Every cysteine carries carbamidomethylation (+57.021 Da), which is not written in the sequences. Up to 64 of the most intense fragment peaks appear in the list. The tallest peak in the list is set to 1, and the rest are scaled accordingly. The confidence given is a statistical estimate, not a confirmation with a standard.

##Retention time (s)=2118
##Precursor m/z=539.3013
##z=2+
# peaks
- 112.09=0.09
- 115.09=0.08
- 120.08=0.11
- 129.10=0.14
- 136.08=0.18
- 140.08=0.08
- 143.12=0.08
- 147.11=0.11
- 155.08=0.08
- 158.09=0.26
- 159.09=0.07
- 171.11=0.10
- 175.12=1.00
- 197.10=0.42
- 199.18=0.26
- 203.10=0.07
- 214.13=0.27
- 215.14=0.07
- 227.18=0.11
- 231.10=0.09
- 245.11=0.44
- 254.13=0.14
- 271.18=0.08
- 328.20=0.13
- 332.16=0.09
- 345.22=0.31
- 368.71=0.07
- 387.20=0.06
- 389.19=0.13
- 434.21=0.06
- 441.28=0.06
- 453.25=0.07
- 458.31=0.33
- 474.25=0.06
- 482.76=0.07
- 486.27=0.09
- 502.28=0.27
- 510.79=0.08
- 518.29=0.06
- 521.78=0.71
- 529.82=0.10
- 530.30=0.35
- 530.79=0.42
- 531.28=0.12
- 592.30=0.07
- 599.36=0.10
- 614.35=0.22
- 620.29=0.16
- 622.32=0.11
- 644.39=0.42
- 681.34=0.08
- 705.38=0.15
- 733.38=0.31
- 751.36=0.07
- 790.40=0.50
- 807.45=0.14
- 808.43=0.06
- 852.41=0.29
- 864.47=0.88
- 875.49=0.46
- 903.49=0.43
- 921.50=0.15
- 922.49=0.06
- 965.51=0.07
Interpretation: GRGYWLGLR, probability 99%
Mods: none
Precursor mass error: +0.1 ppm
Matched intensity: 65%
Bond coverage: 8 of 8
Measured neutral mass: 1076.588 Da
Order not shown by the fragments: none
Marked peaks: 112.09 imm R-NH3, 136.08 imm Y, 143.12 int. LG-CO, 158.09 y1-NH3, 159.09 imm W, 171.11 int. LG, 175.12 y1, 197.10 b2-NH3, 214.13 b2, 254.13 b3-NH3, 271.18 y2-NH3, 328.20 y3-NH3, 345.22 y3, 434.21 b4, 441.28 y4-NH3, 458.31 y4, 502.28 y8-NH3²⁺, 510.79 y8²⁺, 530.30 parent-H2O²⁺, 530.79 parent-NH3²⁺, 592.30 a5, 620.29 b5, 644.39 y5, 705.38 a6, 733.38 b6, 790.40 b7, 807.45 y6, 864.47 y7, 875.49 a8, 903.49 b8

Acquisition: The fragments were produced by HCD. Sample: chemically synthesised peptides.